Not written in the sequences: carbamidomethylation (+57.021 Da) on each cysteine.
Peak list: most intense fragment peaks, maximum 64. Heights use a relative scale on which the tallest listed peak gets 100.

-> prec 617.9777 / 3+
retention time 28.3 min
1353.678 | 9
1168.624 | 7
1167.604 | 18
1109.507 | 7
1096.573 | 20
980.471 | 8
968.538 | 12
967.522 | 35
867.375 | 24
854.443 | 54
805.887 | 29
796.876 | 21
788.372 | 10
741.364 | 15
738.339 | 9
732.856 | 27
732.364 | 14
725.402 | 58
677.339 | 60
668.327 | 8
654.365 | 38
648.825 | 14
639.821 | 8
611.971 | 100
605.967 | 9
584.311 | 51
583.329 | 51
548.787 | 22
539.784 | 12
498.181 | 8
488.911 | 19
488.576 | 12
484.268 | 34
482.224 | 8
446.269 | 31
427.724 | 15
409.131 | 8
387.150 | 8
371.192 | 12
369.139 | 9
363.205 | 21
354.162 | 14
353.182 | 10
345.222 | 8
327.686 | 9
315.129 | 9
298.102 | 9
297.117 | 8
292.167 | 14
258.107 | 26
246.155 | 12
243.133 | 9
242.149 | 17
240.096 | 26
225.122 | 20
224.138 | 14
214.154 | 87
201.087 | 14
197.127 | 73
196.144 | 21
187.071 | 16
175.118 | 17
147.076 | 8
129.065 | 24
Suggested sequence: QIEQGEAELEAAHTVAR - 99%
Formula: C77H126N24O29
Monoisotopic mass: 1850.9123 Da
Precursor mass error: -0.5 ppm
Bonds covered: 15 of 16
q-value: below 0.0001
Source protein: Vitellogenin-6 (vit-6, P18948)
Protein positions: 360-376
Ion assignments:
1353.678 | 9 = y13
1168.624 | 7 = ?
1167.604 | 18 = y11
1109.507 | 7 = b10-H2O
1096.573 | 20 = y10
980.471 | 8 = b9-H2O
968.538 | 12 = ?
967.522 | 35 = y9
867.375 | 24 = b8-H2O
854.443 | 54 = y8
805.887 | 29 = y15^2+
796.876 | 21 = y15-H2O^2+
788.372 | 10 = ?
741.364 | 15 = y14^2+
738.339 | 9 = b7-H2O
732.856 | 27 = y14-NH3^2+
732.364 | 14 = y14-H2O^2+
725.402 | 58 = y7
677.339 | 60 = y13^2+
668.327 | 8 = y13-H2O^2+
654.365 | 38 = y6
648.825 | 14 = y12^2+
639.821 | 8 = y12-H2O^2+
611.971 | 100 = prec-H2O^3+
605.967 | 9 = ?
584.311 | 51 = y11^2+
583.329 | 51 = y5
548.787 | 22 = y10^2+
539.784 | 12 = y10-H2O^2+
498.181 | 8 = ?
488.911 | 19 = ?
488.576 | 12 = ?
484.268 | 34 = y9^2+
482.224 | 8 = b4-NH3
446.269 | 31 = y4
427.724 | 15 = y8^2+
409.131 | 8 = ?
387.150 | 8 = int GEAE
371.192 | 12 = b3
369.139 | 9 = ?
363.205 | 21 = y7^2+
354.162 | 14 = b3-NH3
353.182 | 10 = b3-H2O
345.222 | 8 = y3
327.686 | 9 = y6^2+
315.129 | 9 = int EQG
298.102 | 9 = ?
297.117 | 8 = int EQG-H2O
292.167 | 14 = y5^2+
258.107 | 26 = int EQ
246.155 | 12 = y2
243.133 | 9 = int IE
242.149 | 17 = b2
240.096 | 26 = int EQ-H2O
225.122 | 20 = b2-NH3
224.138 | 14 = b2-H2O
214.154 | 87 = a2
201.087 | 14 = int EA
197.127 | 73 = ?
196.144 | 21 = ?
187.071 | 16 = int GE
175.118 | 17 = y1
147.076 | 8 = ?
129.065 | 24 = ?

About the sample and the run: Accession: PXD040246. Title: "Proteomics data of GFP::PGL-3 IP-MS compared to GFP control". Taxonomy: Caenorhabditis elegans. The sample: material: embryos; treatment: heat stress (26 °C); extract: GFP-Trap immunoprecipitation. Digestion: trypsin. Instrument used: Orbitrap Exploris 480. Fragmentation used: HCD.